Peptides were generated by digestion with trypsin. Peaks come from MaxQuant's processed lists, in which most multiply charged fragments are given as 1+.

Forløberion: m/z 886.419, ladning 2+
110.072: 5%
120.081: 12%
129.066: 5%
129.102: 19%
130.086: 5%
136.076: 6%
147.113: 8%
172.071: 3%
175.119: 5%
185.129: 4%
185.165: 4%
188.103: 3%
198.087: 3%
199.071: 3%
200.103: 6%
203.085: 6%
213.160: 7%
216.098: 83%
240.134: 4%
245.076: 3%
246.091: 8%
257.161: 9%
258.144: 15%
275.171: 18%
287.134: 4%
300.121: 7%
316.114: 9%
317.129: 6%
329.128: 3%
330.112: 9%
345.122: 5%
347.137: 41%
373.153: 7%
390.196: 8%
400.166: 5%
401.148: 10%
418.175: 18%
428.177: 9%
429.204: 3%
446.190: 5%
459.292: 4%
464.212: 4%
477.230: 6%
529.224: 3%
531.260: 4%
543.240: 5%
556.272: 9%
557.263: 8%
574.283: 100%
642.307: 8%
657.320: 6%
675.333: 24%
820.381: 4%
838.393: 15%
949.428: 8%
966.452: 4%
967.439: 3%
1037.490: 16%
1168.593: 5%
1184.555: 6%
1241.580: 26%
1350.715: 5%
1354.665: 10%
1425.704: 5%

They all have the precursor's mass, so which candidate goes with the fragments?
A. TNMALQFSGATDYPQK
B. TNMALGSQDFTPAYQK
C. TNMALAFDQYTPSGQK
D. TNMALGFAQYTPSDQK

The answer is D. b and y ions matched in the spectrum: 11 for A, 10 for B, 9 for C and 17 for D.

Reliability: confident
Annotated peaks: y1 +K at 147.11 | y2 +Q at 275.17 | y3 +D at 390.20 | y4 +S at 477.23 | y5 +P at 574.28 | y6 +T at 675.33 | y7 +Y at 838.39 | y8 +Q at 966.45 | y9 +A at 1037.49 | y10 +F at 1184.56 | y11 +G at 1241.58 | y12 +L at 1354.67 | y13 +A at 1425.70 | b2 +TN at 216.10 | b3 +M at 347.14 | b4 +A at 418.18 | b5 +L at 531.26 | y1-H2O at 129.10 | y1-NH3 at 130.09 | y2-H2O at 257.16 | y2-NH3 at 258.14 | y5-H2O at 556.27 | y6-H2O at 657.32 | y7-H2O at 820.38 | y8-NH3 at 949.43 | b2-H2O at 198.09 | b2-NH3 at 199.07 | b3-H2O at 329.13 | b3-NH3 at 330.11 | b4-H2O at 400.17 | b4-NH3 at 401.15 | a2 at 188.10 | int(AL) at 185.13 | int(AQ) at 200.10 | int(MA) at 203.09 | int(NM) at 246.09 | int(PSD) at 300.12 | int(NMA) at 317.13 | int(PSDQ) at 428.18 | int(AQYT) at 464.21 | F immonium at 120.08 | Y immonium at 136.08